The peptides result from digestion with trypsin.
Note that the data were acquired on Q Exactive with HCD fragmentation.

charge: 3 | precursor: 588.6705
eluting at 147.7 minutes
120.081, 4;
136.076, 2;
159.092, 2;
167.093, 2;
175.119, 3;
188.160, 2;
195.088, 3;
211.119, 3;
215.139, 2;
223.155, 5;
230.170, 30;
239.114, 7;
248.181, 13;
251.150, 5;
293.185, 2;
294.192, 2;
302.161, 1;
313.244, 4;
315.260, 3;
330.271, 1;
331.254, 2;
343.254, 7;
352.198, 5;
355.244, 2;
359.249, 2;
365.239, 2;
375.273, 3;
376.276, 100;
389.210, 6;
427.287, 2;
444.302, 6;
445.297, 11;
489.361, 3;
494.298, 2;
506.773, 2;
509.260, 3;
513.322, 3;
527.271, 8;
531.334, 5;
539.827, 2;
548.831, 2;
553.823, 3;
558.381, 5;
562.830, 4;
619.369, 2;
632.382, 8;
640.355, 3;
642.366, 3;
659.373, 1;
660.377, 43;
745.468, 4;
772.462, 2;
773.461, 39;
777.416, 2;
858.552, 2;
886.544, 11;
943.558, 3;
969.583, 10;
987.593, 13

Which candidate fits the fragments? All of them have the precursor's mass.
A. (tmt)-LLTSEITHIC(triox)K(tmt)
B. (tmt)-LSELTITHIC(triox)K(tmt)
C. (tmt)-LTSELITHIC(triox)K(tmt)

Candidate C. How many b and y ions match? 11 for A, 11 for B and 14 for C.

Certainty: fairly high
Peak labels: 376.276: y(1), 660.377: b(4), 773.461: b(5), 230.170: tag ion, 987.593: b(7), 886.544: b(6), 969.583: b(7)-H2O, 527.271: y(2), 632.382: a(4), 239.114: internal TH, 343.254: b(1), 389.210: y(4) 2+, 444.302: b(2), 531.334: b(3), 352.198: internal ITH, 223.155: internal HI-CO, 251.150: internal HI, 745.468: a(5), 562.830: b(8) 2+, 509.260: y(2)-H2O, 553.823: b(8)-H2O 2+, 315.260: a(1), 640.355: y(3), 211.119: internal TH-CO, 513.322: b(3)-H2O, 642.366: b(4)-H2O, 359.249: y(1)-NH3, 858.552: a(6), 619.369: b(9) 2+, 215.139: internal IT, 777.416: y(4)